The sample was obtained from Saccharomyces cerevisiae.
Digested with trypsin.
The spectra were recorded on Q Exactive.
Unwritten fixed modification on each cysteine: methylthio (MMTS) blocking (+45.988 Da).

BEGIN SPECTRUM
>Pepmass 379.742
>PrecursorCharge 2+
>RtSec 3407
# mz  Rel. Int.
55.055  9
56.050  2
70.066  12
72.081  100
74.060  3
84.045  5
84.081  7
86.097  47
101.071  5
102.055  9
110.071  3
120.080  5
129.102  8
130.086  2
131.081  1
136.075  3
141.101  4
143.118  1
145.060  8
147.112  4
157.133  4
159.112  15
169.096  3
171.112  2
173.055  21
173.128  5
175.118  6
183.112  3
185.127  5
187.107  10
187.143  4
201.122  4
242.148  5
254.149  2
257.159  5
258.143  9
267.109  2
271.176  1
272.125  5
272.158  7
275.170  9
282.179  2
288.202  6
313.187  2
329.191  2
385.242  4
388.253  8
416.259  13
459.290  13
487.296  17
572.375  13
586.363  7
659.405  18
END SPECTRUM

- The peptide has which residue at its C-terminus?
  Lysine, K.

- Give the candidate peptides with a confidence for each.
  1. VSLALQK: 0.99

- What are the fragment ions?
  - imm V, 72.081
- imm Q-NH3, 84.045
- imm K-NH3, 84.081
- imm L/I, 86.097
- imm Q, 101.071
- y(1)-H2O, 129.102
- y(1)-NH3, 130.086
- y(1), 147.112
- int. LA-CO, 157.133
- a(2), 159.112
- b(2)-H2O, 169.096
- int. SL-CO, 173.128
- int. SL-H2O, 183.112
- int. LA, 185.127
- b(2), 187.107
- int. SL, 201.122
- int. LQ, 242.148
- int. SLA-H2O, 254.149
- y(2)-H2O, 257.159
- y(2)-NH3, 258.143
- int. SLA, 272.158
- y(2), 275.170
- b(3)-H2O, 282.179
- int. ALQ, 313.187
- int. SLAL, 385.242
- y(3), 388.253
- y(4), 459.290
- y(5), 572.375
- y(6), 659.405

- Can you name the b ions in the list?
  b2.